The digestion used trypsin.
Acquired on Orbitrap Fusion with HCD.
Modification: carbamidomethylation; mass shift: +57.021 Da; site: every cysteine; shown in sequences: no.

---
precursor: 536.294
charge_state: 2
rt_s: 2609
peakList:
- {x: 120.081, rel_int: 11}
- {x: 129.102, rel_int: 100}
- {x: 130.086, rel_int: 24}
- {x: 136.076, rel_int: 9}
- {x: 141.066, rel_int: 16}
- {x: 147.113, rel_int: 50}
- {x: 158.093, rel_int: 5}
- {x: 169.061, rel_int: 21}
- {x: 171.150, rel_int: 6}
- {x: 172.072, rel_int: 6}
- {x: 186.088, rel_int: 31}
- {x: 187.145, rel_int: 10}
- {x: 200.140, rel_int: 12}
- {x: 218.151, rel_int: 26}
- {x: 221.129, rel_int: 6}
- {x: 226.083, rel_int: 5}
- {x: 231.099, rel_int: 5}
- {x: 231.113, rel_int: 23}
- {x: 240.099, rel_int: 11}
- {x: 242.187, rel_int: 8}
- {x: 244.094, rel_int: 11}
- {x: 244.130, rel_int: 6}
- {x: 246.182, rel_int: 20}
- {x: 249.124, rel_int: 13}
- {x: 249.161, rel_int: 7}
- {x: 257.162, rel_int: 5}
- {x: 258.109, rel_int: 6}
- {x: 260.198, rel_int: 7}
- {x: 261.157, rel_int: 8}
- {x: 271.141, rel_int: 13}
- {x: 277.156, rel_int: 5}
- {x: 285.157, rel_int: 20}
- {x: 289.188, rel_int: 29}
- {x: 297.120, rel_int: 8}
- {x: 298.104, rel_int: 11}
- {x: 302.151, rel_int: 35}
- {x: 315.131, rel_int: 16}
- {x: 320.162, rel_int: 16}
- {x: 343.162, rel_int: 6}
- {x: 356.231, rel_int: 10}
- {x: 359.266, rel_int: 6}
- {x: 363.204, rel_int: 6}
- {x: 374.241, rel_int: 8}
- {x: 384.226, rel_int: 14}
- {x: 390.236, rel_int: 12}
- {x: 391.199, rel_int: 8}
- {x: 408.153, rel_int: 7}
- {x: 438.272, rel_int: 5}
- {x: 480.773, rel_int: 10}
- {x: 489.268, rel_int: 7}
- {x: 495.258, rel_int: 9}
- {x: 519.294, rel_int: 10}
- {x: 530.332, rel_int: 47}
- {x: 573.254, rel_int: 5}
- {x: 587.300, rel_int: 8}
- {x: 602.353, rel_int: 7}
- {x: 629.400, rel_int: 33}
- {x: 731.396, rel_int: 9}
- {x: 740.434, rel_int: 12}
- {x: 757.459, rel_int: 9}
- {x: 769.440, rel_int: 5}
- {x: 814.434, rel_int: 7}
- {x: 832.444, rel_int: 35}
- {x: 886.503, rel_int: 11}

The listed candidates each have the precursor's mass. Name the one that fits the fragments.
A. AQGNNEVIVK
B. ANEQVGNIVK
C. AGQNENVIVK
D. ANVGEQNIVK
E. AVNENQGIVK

Pick B, ANEQVGNIVK. For the b and y ions, the match counts are 3 for A, 9 for B, 3 for C, 6 for D and 4 for E.

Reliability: near certain
Fragment matches: 129.102 (y1-H2O), 147.113 (y1), 530.332 (y5), 629.400 (y6), 186.088 (b2), 130.086 (y1-NH3), 169.061 (b2-NH3), 246.182 (y2), 285.157 (internal QVG), 315.131 (b3), 384.226 (internal VGNI), 271.141 (internal VGN), 740.434 (y7-NH3), 298.104 (b3-NH3), 886.503 (y8), 757.459 (y7), 297.120 (b3-H2O), 359.266 (y3), 158.093 (a2)